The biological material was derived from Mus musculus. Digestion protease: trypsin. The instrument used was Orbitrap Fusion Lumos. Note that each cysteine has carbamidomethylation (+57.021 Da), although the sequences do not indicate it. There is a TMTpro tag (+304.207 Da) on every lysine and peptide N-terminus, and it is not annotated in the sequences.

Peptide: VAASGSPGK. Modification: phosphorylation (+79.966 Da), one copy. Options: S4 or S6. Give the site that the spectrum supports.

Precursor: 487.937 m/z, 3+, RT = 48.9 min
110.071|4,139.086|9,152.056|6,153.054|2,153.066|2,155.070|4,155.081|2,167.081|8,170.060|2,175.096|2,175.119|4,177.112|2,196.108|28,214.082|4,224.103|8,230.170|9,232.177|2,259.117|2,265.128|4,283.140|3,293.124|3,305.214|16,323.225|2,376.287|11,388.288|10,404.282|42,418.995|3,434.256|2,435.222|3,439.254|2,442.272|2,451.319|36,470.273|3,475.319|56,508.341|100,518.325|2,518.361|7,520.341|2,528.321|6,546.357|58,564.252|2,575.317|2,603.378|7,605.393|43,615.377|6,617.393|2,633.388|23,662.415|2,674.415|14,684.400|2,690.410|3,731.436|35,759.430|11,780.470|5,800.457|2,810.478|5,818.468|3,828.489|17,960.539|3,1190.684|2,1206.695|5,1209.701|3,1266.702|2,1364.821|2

Modification at S6 explains b4 at 633.388 and b5 at 690.410; modification at S4 does not. The site is S6: VAASGS(+79.97)PGK.

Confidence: 0.99
Assigned peaks: 155.081 = int(PG); 305.214 = cleaved tag; 376.287 = a1; 404.282 = b1; 451.319 = y1; 475.319 = b2; 508.341 = y2; 518.361 = a3; 546.357 = b3; 605.393 = y3; 615.377 = b4-H2O; 633.388 = b4; 662.415 = a5; 674.415 = y4-H3PO4; 690.410 = b5; 731.436 = y5-H3PO4; 759.430 = b6-H3PO4; 818.468 = y6-H3PO4; 960.539 = y8-H3PO4